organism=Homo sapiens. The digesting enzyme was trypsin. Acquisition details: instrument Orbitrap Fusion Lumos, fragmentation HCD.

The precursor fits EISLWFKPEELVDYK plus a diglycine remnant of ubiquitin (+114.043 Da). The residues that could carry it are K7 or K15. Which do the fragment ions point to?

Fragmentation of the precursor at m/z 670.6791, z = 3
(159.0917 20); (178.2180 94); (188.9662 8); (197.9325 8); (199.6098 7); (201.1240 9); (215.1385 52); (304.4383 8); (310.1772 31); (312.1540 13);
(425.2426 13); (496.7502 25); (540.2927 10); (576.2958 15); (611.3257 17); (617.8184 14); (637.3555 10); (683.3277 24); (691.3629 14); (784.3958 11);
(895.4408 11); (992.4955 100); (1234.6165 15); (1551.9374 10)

It is K7, and not K15, that fits y2 at 310.1772, y8++ at 496.7502 and y8 at 992.4955. The modified residue is K7: EISLWFK(+114.04)PEELVDYK.

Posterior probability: 99%
Ions assigned: 310.18 is y2; 637.36 is y5; 895.44 is y7; 992.50 is y8; 496.75 is y8++; 1234.62 is y9; 617.82 is y9++; 691.36 is y10++; 784.40 is y11++; 312.15 is b3-H2O; 425.24 is b4-H2O; 611.33 is b5-H2O; 215.14 is a2; 201.12 is internal IS; 576.30 is internal WFK(+114.04); 683.33 is internal PEELVD; 159.09 is W immonium